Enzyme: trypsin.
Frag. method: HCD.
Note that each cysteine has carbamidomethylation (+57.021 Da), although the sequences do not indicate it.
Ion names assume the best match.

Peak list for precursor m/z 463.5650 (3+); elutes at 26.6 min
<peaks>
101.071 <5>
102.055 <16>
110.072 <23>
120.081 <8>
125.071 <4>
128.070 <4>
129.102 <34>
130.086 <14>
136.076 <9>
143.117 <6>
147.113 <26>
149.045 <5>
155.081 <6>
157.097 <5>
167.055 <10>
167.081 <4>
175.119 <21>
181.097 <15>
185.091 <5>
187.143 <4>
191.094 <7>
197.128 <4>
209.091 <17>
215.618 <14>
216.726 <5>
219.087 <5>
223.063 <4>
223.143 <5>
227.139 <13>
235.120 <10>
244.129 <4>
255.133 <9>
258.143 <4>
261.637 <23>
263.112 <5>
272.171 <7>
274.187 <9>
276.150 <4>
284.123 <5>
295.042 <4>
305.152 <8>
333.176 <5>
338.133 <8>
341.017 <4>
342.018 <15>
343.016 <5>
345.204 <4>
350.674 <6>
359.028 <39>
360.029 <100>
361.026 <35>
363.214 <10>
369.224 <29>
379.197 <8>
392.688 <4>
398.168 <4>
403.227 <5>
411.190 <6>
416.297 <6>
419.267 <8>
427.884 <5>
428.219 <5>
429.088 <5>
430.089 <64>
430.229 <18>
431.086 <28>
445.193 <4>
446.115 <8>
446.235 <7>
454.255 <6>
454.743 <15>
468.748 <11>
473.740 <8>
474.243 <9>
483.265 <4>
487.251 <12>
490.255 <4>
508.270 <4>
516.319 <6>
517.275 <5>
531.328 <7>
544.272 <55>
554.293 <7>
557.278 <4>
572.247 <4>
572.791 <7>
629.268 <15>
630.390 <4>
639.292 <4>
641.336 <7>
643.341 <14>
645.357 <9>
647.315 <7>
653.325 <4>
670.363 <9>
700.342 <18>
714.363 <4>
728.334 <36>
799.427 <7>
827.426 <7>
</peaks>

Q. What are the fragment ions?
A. y1 at 147.113; y3 at 333.176; y4 at 430.229; y4^2 at 215.618; y5 at 487.251; y5^2 at 244.129; y6 at 544.272; y7 at 643.341; y9 at 799.427; y10^2 at 468.748; y11^2 at 517.275; y1-18 at 129.102; y1-17 at 130.086; y2-18 at 258.143; y11-18^2 at 508.270; y12-18^2 at 572.791; b2-18 at 209.091; b3-18 at 338.133; b5-18 at 572.247; b6-18 at 629.268; b7-18 at 728.334; a1 at 102.055; int(PGE) at 284.123; imm(H) at 110.072

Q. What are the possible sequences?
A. EPEPHGVVGGPGEK, probability 0.99

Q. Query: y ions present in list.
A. y1, y3, y4, y5, y6, y7, y9, y10 and y11.

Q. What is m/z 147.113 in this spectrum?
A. The annotation at m/z 147.113 is y1, which stands for the last residue (K), charge 1+.

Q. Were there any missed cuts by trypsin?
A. None.